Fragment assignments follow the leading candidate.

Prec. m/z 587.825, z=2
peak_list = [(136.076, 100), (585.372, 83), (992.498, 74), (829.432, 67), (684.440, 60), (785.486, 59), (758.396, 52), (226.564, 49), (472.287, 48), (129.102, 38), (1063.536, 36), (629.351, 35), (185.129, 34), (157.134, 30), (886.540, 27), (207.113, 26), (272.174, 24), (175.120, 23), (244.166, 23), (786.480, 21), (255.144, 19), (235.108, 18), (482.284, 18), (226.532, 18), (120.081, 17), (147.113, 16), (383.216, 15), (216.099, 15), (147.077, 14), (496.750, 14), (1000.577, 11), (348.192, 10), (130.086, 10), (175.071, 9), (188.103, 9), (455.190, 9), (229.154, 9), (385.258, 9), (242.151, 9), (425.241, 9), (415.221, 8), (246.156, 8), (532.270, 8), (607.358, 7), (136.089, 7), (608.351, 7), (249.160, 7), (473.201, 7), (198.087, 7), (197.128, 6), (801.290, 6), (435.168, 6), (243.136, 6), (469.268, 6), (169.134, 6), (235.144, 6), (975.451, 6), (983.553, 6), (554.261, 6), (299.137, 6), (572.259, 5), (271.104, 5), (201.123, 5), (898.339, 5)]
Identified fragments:
m/z 175.120: y1
m/z 272.174: y2
m/z 385.258: y3
m/z 472.287: y4
m/z 585.372: y5
m/z 684.440: y6
m/z 785.486: y7
m/z 886.540: y8
m/z 1000.577: y9
m/z 175.071: b2
m/z 255.144: y2-NH3
m/z 983.553: y9-NH3
m/z 271.104: b3-H2O
m/z 473.201: b5-H2O
m/z 147.077: a2
Candidates:
1) SSNTTVISLPR	99%
PTMs: none | Theoretical neutral mass: 1173.6354 Da | Matched intensity: 31% | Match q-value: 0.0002 | Observed mass: 1173.635 Da | Residues whose order the peaks leave open: none

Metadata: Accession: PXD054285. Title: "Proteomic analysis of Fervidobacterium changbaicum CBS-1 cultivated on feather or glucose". Sample origin: Fervidobacterium changbaicum. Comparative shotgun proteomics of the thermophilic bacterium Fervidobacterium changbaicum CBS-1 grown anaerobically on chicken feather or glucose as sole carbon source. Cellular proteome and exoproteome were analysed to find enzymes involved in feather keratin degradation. Experimental condition: strain: CBS-1; genome: CP026721. Digested with trypsin. Acquisition instrument: Orbitrap Exploris 480.